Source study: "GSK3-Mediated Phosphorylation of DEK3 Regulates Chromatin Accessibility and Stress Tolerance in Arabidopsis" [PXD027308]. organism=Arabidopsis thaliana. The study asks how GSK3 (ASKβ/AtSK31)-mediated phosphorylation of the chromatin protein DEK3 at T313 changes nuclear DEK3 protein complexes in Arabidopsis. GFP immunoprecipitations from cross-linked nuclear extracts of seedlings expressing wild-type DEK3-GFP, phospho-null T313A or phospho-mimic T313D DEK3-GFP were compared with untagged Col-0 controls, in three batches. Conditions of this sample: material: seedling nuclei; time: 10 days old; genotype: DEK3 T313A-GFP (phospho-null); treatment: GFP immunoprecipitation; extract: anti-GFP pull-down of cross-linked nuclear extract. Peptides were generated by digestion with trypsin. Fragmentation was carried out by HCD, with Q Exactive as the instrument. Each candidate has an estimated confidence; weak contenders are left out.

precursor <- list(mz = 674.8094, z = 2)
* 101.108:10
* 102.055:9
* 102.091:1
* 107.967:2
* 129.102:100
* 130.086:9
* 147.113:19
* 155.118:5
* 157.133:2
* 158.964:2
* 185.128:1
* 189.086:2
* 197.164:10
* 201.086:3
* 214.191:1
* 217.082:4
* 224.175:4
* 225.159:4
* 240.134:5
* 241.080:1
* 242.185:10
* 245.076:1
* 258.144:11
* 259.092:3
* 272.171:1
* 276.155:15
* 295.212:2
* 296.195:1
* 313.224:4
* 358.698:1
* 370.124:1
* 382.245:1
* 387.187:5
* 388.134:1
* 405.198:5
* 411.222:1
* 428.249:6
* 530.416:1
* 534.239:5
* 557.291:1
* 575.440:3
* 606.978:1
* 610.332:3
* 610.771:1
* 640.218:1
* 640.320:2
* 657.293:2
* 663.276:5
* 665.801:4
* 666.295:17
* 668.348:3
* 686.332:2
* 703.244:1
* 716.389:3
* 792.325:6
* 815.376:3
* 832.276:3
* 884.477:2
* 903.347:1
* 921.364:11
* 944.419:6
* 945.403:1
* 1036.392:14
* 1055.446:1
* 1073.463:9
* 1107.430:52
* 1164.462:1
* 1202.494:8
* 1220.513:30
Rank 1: KLADEEEEEEK
Confidence in the match: 99%
Matched intensity: 86%
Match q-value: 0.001
Measured neutral mass: 1347.604 Da
Stretches of unproven order: none
Annotated peaks: a1+ 101.108; imm(E) 102.055; y1-H2O+ 129.102; y1-NH3+ 130.086; y1+ 147.113; int(LA-CO) 157.133; int(LA) 185.128; a2+ 214.191; int(DE-CO) 217.082; b2-H2O+ 224.175; b2-NH3+ 225.159; int(EE-H2O) 241.080; b2+ 242.185; int(DE) 245.076; y2-H2O+ 258.144; int(EE) 259.092; y2+ 276.155; b3-H2O+ 295.212; b3-NH3+ 296.195; b3+ 313.224; int(EEE-H2O) 370.124; y3-H2O+ 387.187; int(EEE) 388.134; y3+ 405.198; b4-NH3+ 411.222; b4+ 428.249; y4+ 534.239; b5+ 557.291; y5+ 663.276; precursor-H2O++ 665.801; precursor-NH3++ 666.295; b6+ 686.332; y6+ 792.325; b7+ 815.376; y7-H2O+ 903.347; y7+ 921.364; b8+ 944.419; y8+ 1036.392; b9-H2O+ 1055.446; b9+ 1073.463; y9+ 1107.430; b10+ 1202.494; y10+ 1220.513